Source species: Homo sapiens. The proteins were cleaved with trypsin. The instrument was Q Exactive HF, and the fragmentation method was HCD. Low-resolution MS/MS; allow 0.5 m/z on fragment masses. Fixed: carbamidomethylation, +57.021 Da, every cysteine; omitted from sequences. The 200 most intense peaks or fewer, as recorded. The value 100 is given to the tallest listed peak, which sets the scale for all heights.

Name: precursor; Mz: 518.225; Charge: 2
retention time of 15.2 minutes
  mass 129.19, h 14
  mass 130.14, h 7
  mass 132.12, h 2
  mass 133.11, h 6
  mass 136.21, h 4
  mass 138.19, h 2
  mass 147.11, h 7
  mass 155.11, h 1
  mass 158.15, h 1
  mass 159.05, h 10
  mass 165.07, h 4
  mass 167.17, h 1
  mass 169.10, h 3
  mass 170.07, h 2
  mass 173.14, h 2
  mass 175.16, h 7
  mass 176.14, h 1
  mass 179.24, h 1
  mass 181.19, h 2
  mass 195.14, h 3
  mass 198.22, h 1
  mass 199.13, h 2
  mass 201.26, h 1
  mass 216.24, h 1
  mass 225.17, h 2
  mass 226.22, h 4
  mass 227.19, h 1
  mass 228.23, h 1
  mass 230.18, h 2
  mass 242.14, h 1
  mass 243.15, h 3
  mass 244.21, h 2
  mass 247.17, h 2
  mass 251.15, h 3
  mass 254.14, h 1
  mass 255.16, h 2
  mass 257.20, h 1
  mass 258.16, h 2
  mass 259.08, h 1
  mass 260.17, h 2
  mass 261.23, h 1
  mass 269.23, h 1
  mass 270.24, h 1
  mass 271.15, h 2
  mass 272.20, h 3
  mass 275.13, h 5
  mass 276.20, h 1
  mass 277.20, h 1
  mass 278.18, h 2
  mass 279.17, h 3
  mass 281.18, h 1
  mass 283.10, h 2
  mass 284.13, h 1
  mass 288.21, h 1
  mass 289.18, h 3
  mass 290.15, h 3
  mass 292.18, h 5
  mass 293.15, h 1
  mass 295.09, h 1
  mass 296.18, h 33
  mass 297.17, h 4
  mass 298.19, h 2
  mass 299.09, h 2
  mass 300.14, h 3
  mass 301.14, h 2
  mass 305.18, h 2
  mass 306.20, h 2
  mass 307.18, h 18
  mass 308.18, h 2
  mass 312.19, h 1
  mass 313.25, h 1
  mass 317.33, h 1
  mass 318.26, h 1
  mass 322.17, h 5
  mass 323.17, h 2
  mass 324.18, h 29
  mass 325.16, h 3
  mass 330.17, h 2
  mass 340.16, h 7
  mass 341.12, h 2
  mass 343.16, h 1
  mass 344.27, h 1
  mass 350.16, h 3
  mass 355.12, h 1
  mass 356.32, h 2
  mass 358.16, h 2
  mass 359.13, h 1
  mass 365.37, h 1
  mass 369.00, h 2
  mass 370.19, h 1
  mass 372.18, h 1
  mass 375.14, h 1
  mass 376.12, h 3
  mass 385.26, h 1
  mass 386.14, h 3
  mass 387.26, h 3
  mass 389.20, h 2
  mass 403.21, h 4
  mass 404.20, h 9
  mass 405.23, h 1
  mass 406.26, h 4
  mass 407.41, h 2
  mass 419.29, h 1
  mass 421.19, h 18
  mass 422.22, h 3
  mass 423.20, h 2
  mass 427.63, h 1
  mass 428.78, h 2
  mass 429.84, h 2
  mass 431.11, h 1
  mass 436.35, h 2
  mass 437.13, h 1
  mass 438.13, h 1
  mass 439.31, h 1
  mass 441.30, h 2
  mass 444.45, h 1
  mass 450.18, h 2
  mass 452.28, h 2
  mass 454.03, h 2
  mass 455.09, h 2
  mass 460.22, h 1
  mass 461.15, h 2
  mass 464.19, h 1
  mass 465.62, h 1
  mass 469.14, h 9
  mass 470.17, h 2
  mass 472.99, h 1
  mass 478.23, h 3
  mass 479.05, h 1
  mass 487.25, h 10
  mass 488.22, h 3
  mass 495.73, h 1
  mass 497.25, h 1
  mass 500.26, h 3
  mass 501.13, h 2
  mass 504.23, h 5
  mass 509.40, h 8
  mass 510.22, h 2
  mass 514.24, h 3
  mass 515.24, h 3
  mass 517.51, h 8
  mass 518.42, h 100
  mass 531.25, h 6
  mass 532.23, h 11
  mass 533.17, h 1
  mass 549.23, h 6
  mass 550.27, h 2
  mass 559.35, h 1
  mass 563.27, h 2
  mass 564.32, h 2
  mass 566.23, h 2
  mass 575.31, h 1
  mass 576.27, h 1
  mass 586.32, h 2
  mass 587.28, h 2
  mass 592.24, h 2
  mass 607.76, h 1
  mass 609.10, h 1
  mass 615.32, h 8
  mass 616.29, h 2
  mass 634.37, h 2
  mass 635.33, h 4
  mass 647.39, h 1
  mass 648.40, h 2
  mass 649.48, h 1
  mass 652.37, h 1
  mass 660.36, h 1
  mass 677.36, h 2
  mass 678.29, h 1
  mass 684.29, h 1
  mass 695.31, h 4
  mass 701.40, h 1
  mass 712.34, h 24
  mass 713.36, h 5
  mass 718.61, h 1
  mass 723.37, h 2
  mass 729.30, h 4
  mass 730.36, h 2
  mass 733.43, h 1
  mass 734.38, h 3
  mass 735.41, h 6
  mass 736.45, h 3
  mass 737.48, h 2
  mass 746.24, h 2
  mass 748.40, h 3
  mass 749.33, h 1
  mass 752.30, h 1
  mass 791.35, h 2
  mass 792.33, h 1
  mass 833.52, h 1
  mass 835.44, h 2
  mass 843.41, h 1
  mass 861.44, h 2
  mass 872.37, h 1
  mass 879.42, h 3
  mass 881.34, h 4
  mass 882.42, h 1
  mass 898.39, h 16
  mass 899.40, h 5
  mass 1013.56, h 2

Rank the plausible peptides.
1) HWYQNCK [0.99]

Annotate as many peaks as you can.
129.19  y1-H2O
136.21  immonium Y
147.11  y1
159.05  immonium W
275.13  y4++
289.18  y2-H2O
290.15  y2-NH3
296.18  a2
307.18  y2
324.18  b2
403.21  y3-H2O
404.20  y3-NH3
405.23  y3-NH3 M+1
421.19  y3
422.22  y3 M+1
469.14  b3-H2O
470.17  b3-H2O M+1
487.25  b3
488.22  b3 M+1
509.40  precursor-H2O++
532.23  y4-NH3
533.17  y4-NH3 M+1
549.23  y4
550.27  y4 M+1
615.32  b4
616.29  b4 M+1
695.31  y5-NH3
712.34  y5
713.36  y5 M+1
729.30  b5
730.36  b5 M+1
872.37  b6-NH3
881.34  y6-NH3
882.42  y6-NH3 M+1
898.39  y6
899.40  y6 M+1

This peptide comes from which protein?
2'-5'-oligoadenylate synthase 1 (OAS1, P00973), residues 214 to 220.

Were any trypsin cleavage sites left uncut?
It has none.

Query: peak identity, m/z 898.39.
The ion y6 gives the peak at m/z 898.39; it corresponds to the last 6 residues (WYQNCK), charge 1+.

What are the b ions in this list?
b2, b3, b4 and b5.